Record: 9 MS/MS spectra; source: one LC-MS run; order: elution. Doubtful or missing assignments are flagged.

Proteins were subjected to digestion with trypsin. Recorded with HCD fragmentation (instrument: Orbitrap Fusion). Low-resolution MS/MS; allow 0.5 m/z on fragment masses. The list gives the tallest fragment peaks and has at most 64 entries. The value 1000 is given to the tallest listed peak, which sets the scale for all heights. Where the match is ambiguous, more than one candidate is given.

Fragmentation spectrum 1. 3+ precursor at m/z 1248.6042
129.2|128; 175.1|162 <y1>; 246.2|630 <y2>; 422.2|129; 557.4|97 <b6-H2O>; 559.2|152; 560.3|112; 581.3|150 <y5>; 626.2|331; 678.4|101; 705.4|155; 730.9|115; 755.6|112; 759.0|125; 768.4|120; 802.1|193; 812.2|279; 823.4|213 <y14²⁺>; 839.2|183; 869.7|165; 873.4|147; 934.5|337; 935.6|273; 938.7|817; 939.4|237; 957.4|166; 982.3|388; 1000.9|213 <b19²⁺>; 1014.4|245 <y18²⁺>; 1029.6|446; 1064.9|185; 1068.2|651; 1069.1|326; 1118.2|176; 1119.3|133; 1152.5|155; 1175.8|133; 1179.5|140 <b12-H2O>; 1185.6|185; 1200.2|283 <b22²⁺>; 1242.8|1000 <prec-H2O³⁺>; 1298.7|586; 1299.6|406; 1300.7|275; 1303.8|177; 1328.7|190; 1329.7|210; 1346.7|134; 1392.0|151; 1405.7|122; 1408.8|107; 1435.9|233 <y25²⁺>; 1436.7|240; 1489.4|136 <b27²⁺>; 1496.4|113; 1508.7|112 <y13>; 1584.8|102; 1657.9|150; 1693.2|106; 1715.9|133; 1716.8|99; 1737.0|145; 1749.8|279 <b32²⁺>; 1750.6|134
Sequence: SGQ(+0.98)AETLADHEGRHLLPSVVHYQQQGHSVGYDAR
Confidence: unlikely
Could also be: SGQAETLADHEGRHLLPSVVHYQQQGHSVGYDAR via the M+1 peak (unlikely)
Observed mass: 3742.791 Da

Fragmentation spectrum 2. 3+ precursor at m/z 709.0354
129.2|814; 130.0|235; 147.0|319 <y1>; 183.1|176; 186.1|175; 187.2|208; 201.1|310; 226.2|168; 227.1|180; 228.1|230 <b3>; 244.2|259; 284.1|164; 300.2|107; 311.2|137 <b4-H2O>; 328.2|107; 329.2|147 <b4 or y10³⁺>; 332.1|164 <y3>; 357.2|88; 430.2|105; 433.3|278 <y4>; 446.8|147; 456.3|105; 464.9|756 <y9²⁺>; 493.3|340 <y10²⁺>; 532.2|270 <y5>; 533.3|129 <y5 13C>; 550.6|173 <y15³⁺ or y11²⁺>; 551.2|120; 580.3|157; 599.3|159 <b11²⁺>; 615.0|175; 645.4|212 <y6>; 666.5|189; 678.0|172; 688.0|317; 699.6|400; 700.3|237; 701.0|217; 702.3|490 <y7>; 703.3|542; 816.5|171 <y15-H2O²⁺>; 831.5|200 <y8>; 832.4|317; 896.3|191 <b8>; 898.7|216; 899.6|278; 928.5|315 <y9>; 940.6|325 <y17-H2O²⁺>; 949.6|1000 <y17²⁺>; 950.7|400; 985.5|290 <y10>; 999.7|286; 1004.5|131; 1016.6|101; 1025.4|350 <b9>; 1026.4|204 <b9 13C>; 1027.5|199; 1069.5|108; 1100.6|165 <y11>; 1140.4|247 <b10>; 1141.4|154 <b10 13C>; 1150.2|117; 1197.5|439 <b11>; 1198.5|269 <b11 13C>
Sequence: AGVTFRYTEN(+0.98)GPEGLVTGKK
Confidence: confident
Calculated mass: 2124.0851 Da | Observed mass: 2124.084 Da

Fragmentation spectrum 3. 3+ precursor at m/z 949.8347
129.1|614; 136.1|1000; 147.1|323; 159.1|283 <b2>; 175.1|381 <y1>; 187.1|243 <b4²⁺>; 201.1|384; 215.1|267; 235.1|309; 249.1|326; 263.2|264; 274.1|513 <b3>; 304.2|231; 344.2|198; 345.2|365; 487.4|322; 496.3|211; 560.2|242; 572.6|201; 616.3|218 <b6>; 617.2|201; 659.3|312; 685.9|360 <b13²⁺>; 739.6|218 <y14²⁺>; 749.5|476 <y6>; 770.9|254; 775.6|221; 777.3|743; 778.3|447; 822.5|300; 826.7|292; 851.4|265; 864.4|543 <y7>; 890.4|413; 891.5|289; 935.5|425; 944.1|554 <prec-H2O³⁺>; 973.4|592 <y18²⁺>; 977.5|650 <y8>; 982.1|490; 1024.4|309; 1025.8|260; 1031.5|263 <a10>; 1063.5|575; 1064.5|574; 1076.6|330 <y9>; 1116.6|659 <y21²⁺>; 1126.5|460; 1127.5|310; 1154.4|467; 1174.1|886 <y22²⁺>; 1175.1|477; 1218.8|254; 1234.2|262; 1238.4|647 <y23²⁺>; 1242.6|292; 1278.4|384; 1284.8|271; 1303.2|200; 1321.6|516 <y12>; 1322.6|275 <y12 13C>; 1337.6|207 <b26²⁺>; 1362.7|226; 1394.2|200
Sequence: ASDVKDSSLRVPN(+0.98)GVSGTVIDVQVFTR
Confidence: probable
Calculated mass: 2846.4774 Da | Observed mass: 2846.482 Da

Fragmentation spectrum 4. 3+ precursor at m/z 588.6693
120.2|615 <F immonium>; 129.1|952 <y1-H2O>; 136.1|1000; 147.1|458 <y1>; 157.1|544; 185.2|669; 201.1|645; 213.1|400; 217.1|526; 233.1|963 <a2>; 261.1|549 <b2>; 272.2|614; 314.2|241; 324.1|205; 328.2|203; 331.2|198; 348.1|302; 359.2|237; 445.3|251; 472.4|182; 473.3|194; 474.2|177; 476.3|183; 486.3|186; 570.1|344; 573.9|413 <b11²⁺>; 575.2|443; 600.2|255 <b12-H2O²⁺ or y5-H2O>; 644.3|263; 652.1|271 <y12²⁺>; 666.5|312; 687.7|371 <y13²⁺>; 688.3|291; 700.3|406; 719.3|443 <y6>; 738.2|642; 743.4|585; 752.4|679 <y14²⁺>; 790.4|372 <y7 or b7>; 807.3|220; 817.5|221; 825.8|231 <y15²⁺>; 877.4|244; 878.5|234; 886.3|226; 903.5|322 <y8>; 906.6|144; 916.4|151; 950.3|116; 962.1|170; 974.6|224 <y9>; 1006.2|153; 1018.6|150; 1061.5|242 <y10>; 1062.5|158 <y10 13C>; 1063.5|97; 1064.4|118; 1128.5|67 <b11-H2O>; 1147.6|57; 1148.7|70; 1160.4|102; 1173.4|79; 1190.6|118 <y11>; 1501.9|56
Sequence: IFEALESALATATK(+43.01)KK
Confidence: possible
Could also be: IFEALESALATATKK(+43.01)K (unlikely)
The doubt is over which residue is modified.
Observed mass: 1762.986 Da

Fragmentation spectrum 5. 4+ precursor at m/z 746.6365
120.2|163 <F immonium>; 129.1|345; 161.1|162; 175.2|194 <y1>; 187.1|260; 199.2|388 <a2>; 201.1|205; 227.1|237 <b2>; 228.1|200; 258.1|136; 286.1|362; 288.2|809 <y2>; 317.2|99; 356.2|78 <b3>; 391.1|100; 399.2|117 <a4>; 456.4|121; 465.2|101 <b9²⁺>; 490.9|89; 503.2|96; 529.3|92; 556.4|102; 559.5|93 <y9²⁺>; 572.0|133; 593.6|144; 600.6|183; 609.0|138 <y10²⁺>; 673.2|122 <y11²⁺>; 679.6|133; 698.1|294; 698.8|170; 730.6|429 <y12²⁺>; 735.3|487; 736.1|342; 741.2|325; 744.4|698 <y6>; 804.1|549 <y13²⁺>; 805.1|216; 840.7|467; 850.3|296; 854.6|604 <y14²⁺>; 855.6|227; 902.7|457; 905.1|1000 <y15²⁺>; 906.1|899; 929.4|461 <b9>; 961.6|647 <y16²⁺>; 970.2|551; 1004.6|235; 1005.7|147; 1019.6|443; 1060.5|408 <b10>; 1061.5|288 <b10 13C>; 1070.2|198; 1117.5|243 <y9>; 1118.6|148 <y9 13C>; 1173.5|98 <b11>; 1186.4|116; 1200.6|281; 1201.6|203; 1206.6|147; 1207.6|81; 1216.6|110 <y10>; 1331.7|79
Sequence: LLEAKN(+0.98)STAMLTTFNEVNMKPIMDLR via the M+2 peak
Confidence: probable
Calculated mass: 2980.5072 Da | Observed mass: 2982.517 Da (M+2 peak)

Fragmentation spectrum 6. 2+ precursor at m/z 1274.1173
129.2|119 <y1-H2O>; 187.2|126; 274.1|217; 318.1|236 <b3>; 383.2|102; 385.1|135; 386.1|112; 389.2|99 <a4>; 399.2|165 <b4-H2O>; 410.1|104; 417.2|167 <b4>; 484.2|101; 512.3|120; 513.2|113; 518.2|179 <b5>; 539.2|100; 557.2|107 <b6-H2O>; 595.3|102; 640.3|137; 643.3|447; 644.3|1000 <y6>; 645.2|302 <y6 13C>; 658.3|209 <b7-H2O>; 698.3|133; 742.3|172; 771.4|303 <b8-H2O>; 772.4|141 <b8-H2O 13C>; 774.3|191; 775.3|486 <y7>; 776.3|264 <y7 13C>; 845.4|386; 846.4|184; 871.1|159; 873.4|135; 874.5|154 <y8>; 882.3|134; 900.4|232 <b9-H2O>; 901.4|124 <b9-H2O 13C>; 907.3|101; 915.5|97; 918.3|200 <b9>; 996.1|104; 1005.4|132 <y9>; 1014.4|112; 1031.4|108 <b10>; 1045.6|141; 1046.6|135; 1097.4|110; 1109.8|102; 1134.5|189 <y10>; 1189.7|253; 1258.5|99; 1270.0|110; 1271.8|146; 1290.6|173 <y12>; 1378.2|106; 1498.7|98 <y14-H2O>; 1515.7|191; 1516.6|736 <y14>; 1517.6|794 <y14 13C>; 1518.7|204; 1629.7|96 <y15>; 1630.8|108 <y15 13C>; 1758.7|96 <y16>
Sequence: TTDVTGTIELPEGVEMVMPGDN(+0.98)IK
Confidence: probable
Calculated mass: 2546.2132 Da | Observed mass: 2546.220 Da

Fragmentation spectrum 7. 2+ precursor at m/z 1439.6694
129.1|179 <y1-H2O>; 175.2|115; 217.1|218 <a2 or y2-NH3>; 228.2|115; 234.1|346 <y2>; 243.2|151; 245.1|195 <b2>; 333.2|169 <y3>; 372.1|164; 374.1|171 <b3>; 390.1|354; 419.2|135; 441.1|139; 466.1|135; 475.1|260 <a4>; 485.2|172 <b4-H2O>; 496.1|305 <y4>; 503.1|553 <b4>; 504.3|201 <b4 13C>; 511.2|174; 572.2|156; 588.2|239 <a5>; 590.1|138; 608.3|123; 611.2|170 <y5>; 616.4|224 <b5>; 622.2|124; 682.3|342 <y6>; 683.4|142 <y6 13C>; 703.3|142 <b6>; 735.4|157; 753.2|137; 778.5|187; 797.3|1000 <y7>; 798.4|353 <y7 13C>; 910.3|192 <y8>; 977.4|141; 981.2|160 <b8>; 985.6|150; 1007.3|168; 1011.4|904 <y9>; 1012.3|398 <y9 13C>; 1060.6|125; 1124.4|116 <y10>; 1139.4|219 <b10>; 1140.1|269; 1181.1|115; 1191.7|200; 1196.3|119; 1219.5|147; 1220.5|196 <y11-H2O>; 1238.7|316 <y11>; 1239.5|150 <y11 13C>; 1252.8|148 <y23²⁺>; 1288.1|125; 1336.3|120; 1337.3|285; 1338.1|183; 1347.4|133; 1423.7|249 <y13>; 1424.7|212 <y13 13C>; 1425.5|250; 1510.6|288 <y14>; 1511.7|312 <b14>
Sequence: LMEEISYDASDLSGQNITIDADYVSK via the M+1 peak
Confidence: likely
Could also be: LMEEISYDASDLSGQN(+0.98)ITIDADYVSK (unlikely); LMEEISYDASDLSGQ(+0.98)NITIDADYVSK (unlikely)
Observed mass: 2877.324 Da (M+1 peak)

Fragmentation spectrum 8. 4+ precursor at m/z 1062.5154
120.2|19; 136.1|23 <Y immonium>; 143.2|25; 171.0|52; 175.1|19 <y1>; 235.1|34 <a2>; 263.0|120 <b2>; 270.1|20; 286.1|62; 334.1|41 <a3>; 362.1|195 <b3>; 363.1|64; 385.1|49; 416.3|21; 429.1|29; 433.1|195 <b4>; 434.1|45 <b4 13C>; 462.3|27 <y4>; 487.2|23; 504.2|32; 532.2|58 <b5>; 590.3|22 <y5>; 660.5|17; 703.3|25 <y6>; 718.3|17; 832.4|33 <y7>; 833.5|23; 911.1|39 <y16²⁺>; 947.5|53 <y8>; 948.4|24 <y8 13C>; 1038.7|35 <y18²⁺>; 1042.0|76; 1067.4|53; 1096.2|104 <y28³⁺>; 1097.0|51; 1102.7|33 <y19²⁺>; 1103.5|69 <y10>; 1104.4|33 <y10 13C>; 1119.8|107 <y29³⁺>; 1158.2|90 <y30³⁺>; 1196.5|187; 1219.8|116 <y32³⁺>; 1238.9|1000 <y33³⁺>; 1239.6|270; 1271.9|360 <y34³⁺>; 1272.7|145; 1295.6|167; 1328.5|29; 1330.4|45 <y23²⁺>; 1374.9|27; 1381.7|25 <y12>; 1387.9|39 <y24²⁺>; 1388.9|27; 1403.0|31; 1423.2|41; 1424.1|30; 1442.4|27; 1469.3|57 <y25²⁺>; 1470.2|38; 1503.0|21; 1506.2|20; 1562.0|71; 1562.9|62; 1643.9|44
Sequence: FDVAVGANDAYGQYDENLVQRVPKDVFMGVDELQVGMR via the M+2 peak
Confidence: probable
Could also be: FDVAVGANDAYGQYDEN(+0.98)LVQRVPKDVFMGVDELQVGMR via the M+1 peak (unlikely)
The extra dalton could be deamidation or an isotope peak.
Calculated mass: 4244.0307 Da | Observed mass: 4246.032 Da (M+2 peak)

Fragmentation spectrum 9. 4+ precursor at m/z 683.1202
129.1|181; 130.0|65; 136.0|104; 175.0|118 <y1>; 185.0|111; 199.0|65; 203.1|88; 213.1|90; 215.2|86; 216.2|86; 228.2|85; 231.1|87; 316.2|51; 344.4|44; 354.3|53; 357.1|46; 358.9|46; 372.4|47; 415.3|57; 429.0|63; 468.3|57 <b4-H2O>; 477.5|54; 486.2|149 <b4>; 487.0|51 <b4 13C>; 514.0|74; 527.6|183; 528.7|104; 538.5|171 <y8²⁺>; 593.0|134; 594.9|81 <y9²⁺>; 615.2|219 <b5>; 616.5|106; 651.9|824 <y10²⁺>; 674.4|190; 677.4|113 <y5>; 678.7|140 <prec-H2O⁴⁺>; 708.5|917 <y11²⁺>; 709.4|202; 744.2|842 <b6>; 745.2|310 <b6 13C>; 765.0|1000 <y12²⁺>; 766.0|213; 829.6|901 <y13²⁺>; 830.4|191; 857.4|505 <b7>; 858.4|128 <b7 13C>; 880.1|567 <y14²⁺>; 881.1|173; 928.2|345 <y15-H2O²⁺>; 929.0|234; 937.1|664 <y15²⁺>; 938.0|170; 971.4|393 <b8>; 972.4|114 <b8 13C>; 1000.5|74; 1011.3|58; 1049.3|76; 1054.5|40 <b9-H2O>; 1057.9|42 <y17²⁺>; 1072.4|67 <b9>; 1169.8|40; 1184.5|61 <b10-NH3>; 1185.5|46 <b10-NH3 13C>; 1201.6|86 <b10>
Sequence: EK(+42.01)SVEELNTELLNLLREQFNLR
Confidence: unlikely
Observed mass: 2728.452 Da